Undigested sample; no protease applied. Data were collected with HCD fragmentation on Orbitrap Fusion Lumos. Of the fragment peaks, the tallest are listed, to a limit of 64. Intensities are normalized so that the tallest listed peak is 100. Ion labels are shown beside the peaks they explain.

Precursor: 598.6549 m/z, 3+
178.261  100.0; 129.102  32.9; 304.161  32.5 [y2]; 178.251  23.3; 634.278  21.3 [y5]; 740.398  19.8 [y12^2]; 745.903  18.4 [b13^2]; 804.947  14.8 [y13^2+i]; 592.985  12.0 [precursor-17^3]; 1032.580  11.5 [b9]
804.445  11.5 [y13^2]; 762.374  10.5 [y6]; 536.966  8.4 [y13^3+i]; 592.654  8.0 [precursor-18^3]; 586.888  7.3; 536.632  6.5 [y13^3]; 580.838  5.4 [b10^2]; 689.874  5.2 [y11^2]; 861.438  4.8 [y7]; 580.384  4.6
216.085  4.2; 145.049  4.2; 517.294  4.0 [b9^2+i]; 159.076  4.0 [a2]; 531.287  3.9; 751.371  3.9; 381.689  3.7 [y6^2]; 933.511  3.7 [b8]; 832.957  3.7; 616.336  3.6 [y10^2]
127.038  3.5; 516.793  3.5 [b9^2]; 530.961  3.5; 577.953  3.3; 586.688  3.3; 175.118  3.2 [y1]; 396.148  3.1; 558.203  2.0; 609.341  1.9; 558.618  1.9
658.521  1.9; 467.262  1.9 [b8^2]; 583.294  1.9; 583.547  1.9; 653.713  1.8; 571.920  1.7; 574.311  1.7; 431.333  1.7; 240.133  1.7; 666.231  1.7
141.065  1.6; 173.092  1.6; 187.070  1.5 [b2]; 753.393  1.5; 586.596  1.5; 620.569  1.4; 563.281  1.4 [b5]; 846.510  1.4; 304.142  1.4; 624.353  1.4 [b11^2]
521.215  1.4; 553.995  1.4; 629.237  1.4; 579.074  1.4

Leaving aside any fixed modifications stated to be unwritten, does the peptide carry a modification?
Negative.

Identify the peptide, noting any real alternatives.
GEKTFRTLVKSQDER - firm